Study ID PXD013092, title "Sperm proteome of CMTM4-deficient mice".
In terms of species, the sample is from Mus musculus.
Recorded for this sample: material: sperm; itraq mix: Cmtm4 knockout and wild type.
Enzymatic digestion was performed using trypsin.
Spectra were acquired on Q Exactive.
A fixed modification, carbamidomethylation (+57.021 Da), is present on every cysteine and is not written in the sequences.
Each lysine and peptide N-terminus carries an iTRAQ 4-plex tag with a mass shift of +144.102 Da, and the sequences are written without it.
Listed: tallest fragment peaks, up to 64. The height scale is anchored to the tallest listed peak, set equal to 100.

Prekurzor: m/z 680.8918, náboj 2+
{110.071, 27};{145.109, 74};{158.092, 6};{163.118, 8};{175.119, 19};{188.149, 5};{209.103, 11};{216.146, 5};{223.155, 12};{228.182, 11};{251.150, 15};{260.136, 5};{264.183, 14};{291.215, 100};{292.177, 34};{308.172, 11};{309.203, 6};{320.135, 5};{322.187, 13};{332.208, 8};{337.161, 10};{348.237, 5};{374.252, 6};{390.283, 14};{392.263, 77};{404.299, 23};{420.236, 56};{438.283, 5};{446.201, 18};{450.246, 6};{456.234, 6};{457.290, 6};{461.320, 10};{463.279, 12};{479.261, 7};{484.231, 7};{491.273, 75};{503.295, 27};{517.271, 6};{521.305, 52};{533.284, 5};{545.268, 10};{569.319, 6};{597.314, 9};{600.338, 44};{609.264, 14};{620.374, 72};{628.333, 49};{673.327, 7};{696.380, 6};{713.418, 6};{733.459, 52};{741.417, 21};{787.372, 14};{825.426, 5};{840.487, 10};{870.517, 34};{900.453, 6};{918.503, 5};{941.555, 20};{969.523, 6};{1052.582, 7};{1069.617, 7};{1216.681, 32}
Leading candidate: FQAHLVETK
Confidence in the match: near certain
Formula: C57[13C]6H101N15[15N]2O16 | Precursor mass error: -4.7 ppm | Intensity explained: 75% | Cleavages seen: 8 of 8 | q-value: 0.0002 | Neutral mass: 1359.769 Da
Peak assignments:
{110.071, 27} = imm(H);{145.109, 74} = intact tag;{158.092, 6} = ?;{163.118, 8} = ?;{175.119, 19} = ?;{188.149, 5} = ?;{209.103, 11} = AH internal;{216.146, 5} = ?;{223.155, 12} = HL-CO internal;{228.182, 11} = ?;{251.150, 15} = HL internal;{260.136, 5} = ?;{264.183, 14} = a1;{291.215, 100} = y1;{292.177, 34} = b1;{308.172, 11} = ?;{309.203, 6} = ?;{320.135, 5} = ?;{322.187, 13} = AHL internal;{332.208, 8} = ?;{337.161, 10} = QAH internal;{348.237, 5} = ?;{374.252, 6} = y2-H2O;{390.283, 14} = ?;{392.263, 77} = y2;{404.299, 23} = ?;{420.236, 56} = b2;{438.283, 5} = ?;{446.201, 18} = ?;{450.246, 6} = QAHL internal;{456.234, 6} = ?;{457.290, 6} = ?;{461.320, 10} = ?;{463.279, 12} = a3;{479.261, 7} = HLVE internal;{484.231, 7} = ?;{491.273, 75} = b3;{503.295, 27} = y3-H2O;{517.271, 6} = ?;{521.305, 52} = y3;{533.284, 5} = ?;{545.268, 10} = ?;{569.319, 6} = ?;{597.314, 9} = ?;{600.338, 44} = a4;{609.264, 14} = ?;{620.374, 72} = y4;{628.333, 49} = b4;{673.327, 7} = ?;{696.380, 6} = ?;{713.418, 6} = a5;{733.459, 52} = y5;{741.417, 21} = b5;{787.372, 14} = ?;{825.426, 5} = ?;{840.487, 10} = b6;{870.517, 34} = y6;{900.453, 6} = ?;{918.503, 5} = ?;{941.555, 20} = y7;{969.523, 6} = b7;{1052.582, 7} = ?;{1069.617, 7} = y8;{1216.681, 32} = ?